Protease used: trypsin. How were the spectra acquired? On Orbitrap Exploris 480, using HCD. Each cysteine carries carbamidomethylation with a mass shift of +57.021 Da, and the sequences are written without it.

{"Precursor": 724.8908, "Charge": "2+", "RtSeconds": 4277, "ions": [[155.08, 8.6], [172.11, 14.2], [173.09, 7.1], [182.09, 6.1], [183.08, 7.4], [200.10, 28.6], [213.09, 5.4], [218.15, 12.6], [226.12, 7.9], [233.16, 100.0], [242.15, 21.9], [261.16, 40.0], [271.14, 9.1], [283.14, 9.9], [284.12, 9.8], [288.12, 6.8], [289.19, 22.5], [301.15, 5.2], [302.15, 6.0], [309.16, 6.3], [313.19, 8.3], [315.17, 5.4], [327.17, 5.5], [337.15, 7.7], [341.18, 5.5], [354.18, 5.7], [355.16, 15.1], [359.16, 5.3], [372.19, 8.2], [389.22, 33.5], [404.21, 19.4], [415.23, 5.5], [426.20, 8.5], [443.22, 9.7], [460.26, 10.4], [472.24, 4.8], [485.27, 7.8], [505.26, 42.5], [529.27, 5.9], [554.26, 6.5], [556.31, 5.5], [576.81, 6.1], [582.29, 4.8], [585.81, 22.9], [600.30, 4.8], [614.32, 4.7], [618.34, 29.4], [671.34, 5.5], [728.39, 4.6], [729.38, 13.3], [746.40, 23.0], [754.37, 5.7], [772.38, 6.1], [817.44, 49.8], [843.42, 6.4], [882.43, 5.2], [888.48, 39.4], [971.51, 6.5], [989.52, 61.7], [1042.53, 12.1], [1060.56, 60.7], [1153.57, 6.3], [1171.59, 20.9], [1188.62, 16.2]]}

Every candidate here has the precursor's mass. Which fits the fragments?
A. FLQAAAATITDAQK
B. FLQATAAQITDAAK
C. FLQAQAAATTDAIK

Choice B, FLQATAAQITDAAK.

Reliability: 99%
Fragment ions:
| m/z | ion |
|---|---|
| 233.16 | a2 |
| 989.52 | y10 |
| 1060.56 | y11 |
| 817.44 | y8 |
| 505.26 | y5 |
| 261.16 | b2 |
| 888.48 | y9 |
| 389.22 | b3 |
| 618.34 | y6 |
| 200.10 | internal-QA |
| 746.40 | y7 |
| 585.81 | y12-H2O++ |
| 289.19 | y3 |
| 242.15 | internal-LQ |
| 1171.59 | y12-NH3 |
| 404.21 | y4 |
| 1188.62 | y12 |
| 172.11 | internal-QA-CO |
| 729.38 | y7-NH3 |
| 218.15 | y2 |
| 460.26 | b4 |
| 283.14 | internal-QAT-H2O |
| 443.22 | b4-NH3 |
| 271.14 | internal-AAQ |
| 155.08 | internal-AT-H2O |
| 313.19 | internal-LQA |
| 372.19 | b3-NH3 |
| 173.09 | internal-AT |
| 288.12 | internal-TDA |
| 971.51 | y10-H2O |
| 315.17 | internal-ATAA |
| 359.16 | internal-TDAA |
| 301.15 | internal-QAT |
| 728.39 | y7-H2O |